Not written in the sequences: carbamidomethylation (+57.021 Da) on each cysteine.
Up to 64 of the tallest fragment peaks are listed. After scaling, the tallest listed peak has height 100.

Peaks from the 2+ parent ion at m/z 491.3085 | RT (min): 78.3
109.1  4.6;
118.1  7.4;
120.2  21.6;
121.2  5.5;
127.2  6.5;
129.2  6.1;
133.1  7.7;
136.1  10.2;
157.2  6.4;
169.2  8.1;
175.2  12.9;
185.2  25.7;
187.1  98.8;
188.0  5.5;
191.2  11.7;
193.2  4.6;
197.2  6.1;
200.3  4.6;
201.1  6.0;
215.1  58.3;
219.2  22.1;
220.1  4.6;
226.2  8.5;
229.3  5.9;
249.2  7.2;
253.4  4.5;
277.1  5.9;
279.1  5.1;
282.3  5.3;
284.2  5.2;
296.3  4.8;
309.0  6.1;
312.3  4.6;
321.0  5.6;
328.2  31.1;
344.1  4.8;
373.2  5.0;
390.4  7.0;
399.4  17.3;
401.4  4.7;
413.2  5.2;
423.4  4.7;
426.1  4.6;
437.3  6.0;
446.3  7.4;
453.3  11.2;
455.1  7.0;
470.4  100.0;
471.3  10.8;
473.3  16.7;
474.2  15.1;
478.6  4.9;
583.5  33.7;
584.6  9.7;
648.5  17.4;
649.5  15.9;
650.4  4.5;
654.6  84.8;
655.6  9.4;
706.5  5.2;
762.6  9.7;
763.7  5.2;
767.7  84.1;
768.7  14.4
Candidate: DVLALPVVR (confidence 99%)
Modified residues: none | Precursor mass error: +0.6 ppm | Matched intensity: 61% | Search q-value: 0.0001 | From protein: Proline--tRNA ligase (proS, Q9RUW4) | Protein positions: 203-211 | Protein's organism: Deinococcus radiodurans | Stretches of unproven order: D1-V2, P6-V8
Fragment ions:
109.1  4.6 "unassigned";
118.1  7.4 "unassigned";
120.2  21.6 "unassigned";
121.2  5.5 "unassigned";
127.2  6.5 "unassigned";
129.2  6.1 "unassigned";
133.1  7.7 "unassigned";
136.1  10.2 "unassigned";
157.2  6.4 "y1-18";
169.2  8.1 "unassigned";
175.2  12.9 "y1";
185.2  25.7 "unassigned";
187.1  98.8 "a2";
188.0  5.5 "unassigned";
191.2  11.7 "unassigned";
193.2  4.6 "unassigned";
197.2  6.1 "b2-18";
200.3  4.6 "unassigned";
201.1  6.0 "unassigned";
215.1  58.3 "b2";
219.2  22.1 "unassigned";
220.1  4.6 "unassigned";
226.2  8.5 "unassigned";
229.3  5.9 "unassigned";
249.2  7.2 "unassigned";
253.4  4.5 "unassigned";
277.1  5.9 "unassigned";
279.1  5.1 "unassigned";
282.3  5.3 "unassigned";
284.2  5.2 "unassigned";
296.3  4.8 "unassigned";
309.0  6.1 "unassigned";
312.3  4.6 "unassigned";
321.0  5.6 "unassigned";
328.2  31.1 "b3";
344.1  4.8 "unassigned";
373.2  5.0 "unassigned";
390.4  7.0 "unassigned";
399.4  17.3 "b4";
401.4  4.7 "unassigned";
413.2  5.2 "unassigned";
423.4  4.7 "unassigned";
426.1  4.6 "unassigned";
437.3  6.0 "unassigned";
446.3  7.4 "unassigned";
453.3  11.2 "y4-17";
455.1  7.0 "unassigned";
470.4  100.0 "y4";
471.3  10.8 "y4 isotope";
473.3  16.7 "unassigned";
474.2  15.1 "unassigned";
478.6  4.9 "unassigned";
583.5  33.7 "y5";
584.6  9.7 "y5 isotope";
648.5  17.4 "unassigned";
649.5  15.9 "unassigned";
650.4  4.5 "unassigned";
654.6  84.8 "y6";
655.6  9.4 "y6 isotope";
706.5  5.2 "unassigned";
762.6  9.7 "unassigned";
763.7  5.2 "unassigned";
767.7  84.1 "y7";
768.7  14.4 "y7 isotope"

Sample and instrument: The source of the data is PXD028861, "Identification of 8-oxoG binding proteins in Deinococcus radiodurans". organism=Deinococcus radiodurans R1 = ATCC 13939 = DSM 20539. The sample: strain: R1 (ATCC 13939); material: whole-cell lysate; genotype: wild type; treatment: 8-oxoG-modified RNA bait; medium: TGY; time: harvested at OD600 0.8; extract: RNA affinity pull-down eluate. The proteins had been digested by trypsin. The experiment used HCD for fragmentation. The fragment scans are low resolution (about ±0.5 m/z).